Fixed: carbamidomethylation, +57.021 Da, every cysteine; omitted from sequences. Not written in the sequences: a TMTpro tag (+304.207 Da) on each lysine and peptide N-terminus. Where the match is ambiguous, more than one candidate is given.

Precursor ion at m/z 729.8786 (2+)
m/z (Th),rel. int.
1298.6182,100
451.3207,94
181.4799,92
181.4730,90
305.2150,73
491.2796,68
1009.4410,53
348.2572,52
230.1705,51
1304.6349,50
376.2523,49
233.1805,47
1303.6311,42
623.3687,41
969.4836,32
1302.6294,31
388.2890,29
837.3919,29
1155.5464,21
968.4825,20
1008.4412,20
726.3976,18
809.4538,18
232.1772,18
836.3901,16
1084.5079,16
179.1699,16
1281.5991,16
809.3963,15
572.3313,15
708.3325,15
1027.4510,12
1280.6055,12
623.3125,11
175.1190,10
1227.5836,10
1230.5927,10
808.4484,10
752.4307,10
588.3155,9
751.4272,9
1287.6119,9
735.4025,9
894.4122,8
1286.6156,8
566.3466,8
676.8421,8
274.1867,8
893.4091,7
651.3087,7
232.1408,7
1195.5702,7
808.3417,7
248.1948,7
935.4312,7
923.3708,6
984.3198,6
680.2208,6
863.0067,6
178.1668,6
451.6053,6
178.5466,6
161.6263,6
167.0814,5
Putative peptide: ADCGQGDK
P(correct): 0.99
PTMs: only the fixed ones; Monoisotopic mass: 1457.7430 Da; Bond coverage: 7 of 7; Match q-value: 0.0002; Species: Mus musculus
Identified fragments: whole tag = 305.2150, a1 = 348.2572, b1 = 376.2523, y1 = 451.3207, b2 = 491.2796, y2 = 566.3466, a3 = 623.3125, y3 = 623.3687, b3 = 651.3087, b4 = 708.3325, y4 = 751.4272, y5 = 808.4484, b5 = 836.3901, b6 = 893.4091, y6 = 968.4825, b7 = 1008.4412

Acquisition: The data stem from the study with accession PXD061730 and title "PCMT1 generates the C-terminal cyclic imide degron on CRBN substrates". Organisms in this study: Homo sapiens and Mus musculus. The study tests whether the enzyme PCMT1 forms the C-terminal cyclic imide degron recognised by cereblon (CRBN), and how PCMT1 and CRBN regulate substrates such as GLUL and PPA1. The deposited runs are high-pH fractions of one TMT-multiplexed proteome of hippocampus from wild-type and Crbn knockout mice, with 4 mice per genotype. Sample details: run type: fraction series; material: hippocampus; tmt channels: wild type and Crbn knockout mice (4 each); fraction: 10. Proteins were cut into peptides with trypsin. Fragmentation by HCD; spectra measured on Orbitrap Eclipse.